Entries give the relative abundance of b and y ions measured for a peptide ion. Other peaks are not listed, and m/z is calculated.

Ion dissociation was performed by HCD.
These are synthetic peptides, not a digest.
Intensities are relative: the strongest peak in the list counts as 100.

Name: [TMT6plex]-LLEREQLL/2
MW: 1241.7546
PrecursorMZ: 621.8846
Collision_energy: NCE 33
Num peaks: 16
132.102 15 y1
245.186 31 y2
343.254 67 b1
371.245 35 b4^2
435.766 49 b5^2
456.338 43 b2
499.795 82 b6^2
556.337 100 b7^2
585.381 61 b3
658.388 39 y5
741.482 5 b4
787.431 18 y6
870.525 7 b5
900.515 51 y7
998.583 7 b6
1111.667 4 b7

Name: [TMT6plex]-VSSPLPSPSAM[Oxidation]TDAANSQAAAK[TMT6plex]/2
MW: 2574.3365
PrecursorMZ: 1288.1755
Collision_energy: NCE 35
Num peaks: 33
329.239 37 b1
376.276 40 y1
416.271 29 b2
447.313 33 y2
503.303 60 b3
518.350 30 y3
589.387 25 y4
600.355 6 b4
713.440 100 b5
717.446 13 y5
804.478 19 y6
810.492 3 b6
839.917 5 y15^2
883.433 1 y16^2
897.524 33 b7
918.521 21 y7
931.959 6 y17^2
988.501 2 y18^2
989.558 17 y8
1037.028 3 y19^2
1060.595 37 y9
1081.609 6 b9
1152.646 7 b10
1175.622 17 y10
1276.669 11 y11
1299.682 2 b11
1423.705 4 y12
1494.742 2 y13
1515.756 3 b13
1586.793 1 b14
1678.827 5 y15
1765.859 1 y16
1862.911 7 y17

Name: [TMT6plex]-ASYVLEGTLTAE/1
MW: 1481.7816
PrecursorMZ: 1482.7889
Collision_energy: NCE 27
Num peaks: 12
301.207 6 b1
388.239 5 b2
551.303 19 b3
650.371 50 b4
763.455 57 b5
833.425 6 y8
892.498 100 b6
949.519 30 b7
1050.567 88 b8
1163.651 86 b9
1264.699 82 b10
1335.736 39 b11

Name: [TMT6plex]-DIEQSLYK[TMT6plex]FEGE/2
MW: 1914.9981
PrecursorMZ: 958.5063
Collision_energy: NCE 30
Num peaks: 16
345.197 100 b1
458.281 44 b2
587.324 62 b3
715.382 31 b4
718.414 75 b8^2
791.948 44 b9^2
802.414 19 b5
838.451 25 y5
856.469 88 b10^2
884.980 19 b11^2
915.498 19 b6
1001.514 19 y6
1078.562 12 b7
1114.598 6 y7
1201.630 12 y8
1329.689 6 y9

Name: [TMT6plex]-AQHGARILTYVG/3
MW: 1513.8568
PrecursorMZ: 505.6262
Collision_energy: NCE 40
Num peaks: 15
175.108 27 y2
283.666 6 b3^2
301.207 25 b1
312.177 10 b4^2
347.695 4 b5^2
425.746 52 b6^2
429.266 30 b2
482.288 27 b7^2
538.830 55 b8^2
589.354 100 b9^2
623.346 3 b4
670.885 25 b10^2
694.383 1 b5
949.547 3 y9
1177.700 3 b9

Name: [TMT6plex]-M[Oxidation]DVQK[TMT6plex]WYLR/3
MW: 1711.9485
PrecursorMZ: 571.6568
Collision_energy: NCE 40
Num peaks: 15
175.119 100 y1
288.203 10 y2
377.206 1 b1
451.266 8 y3
492.233 6 b2
497.805 5 y5^2
538.812 10 b5^2
561.835 8 y6^2
591.301 4 b3
611.369 47 y7^2
631.852 3 b6^2
637.346 14 y4
668.882 35 y8^2
994.604 4 y5
1122.662 2 y6

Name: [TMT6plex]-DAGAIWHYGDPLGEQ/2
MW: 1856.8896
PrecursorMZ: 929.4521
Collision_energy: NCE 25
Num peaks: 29
147.076 4 y1
276.119 1 y2
333.140 4 y3
345.197 11 b1
416.234 3 b2
446.225 2 y4
473.256 2 b3
490.761 10 b7^2
543.277 92 y5
544.293 21 b4
572.293 10 b8^2
600.804 4 b9^2
657.377 26 b5
657.809 2 y11^2
658.304 57 y6
706.843 10 b11^2
715.326 11 y7
763.385 51 b12^2
791.896 22 b13^2
843.456 27 b6
856.418 100 b14^2
878.389 17 y8
980.515 31 b7
1015.448 13 y9
1143.578 15 b8
1200.600 4 b9
1201.527 9 y10
1315.627 48 b10
1513.707 2 y14

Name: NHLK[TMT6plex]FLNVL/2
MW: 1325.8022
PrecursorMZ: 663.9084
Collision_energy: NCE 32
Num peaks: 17
132.102 5 y1
231.170 3 y2
252.109 32 b2
345.213 2 y3
361.729 16 b4^2
365.193 12 b3
435.263 23 b5^2
491.805 23 b6^2
538.357 2 y7^2
548.827 37 b7^2
598.361 100 b8^2
606.887 4 y8^2
722.451 5 b4
869.519 3 b5
962.624 10 y6
982.604 3 b6
1075.708 9 y7

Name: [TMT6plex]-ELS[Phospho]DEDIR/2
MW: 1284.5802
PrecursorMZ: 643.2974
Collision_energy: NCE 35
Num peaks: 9
175.119 15 y1
288.203 100 y2
359.213 9 b1
403.230 3 y3
472.297 4 b2
532.273 8 y4
647.299 1 y5
754.322 1 b4
998.392 3 b6

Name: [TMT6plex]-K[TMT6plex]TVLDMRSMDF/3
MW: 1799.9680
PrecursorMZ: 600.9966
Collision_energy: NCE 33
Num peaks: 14
166.086 10 y1
281.113 7 y2
294.218 9 b1^2
344.742 11 b2^2
394.276 16 b3^2
450.818 9 b4^2
508.331 100 b5^2
573.852 4 b6^2
786.327 27 y6
818.452 1 b10^2
901.354 2 y7
1014.438 3 y8
1113.507 1 y9
1214.554 2 y10